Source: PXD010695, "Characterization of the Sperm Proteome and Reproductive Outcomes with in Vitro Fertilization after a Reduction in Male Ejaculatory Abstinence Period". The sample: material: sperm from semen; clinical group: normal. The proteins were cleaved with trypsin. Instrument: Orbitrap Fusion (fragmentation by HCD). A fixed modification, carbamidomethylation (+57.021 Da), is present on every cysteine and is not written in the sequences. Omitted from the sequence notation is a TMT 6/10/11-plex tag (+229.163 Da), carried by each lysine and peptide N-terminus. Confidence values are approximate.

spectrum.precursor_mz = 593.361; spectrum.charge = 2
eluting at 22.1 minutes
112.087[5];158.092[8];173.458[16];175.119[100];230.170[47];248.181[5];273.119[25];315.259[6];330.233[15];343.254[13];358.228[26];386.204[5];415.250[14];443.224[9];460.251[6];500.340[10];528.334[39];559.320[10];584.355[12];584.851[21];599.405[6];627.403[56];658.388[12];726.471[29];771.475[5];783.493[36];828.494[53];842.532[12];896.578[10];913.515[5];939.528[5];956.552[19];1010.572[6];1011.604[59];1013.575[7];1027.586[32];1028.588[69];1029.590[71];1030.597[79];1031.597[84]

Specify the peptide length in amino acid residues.
Peptide length = 9 residues.

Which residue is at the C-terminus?
Arginine [R].

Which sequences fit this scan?
1) QGLVVGLDR (prob. 99%)

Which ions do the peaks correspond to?
imm R-NH3 112.087
y1-NH3 158.092
y1 175.119
tag ion 230.170
y2-NH3 273.119
a1 330.233
b1 358.228
y3-NH3 386.204
b2 415.250
y4-NH3 443.224
y4 460.251
a3 500.340
b3 528.334
y5 559.320
p-H2O²⁺ 584.355
p-NH3²⁺ 584.851
a4 599.405
b4 627.403
y6 658.388
b5 726.471
y7 771.475
b6 783.493
y8 828.494
b7 896.578
b8 1011.604

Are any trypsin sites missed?
None.

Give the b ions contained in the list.
b1, b2, b3, b4, b5, b6, b7 and b8.

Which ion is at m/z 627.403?
The ion b4 accounts for m/z 627.403: the first 4 residues (QGLV), charge 1+.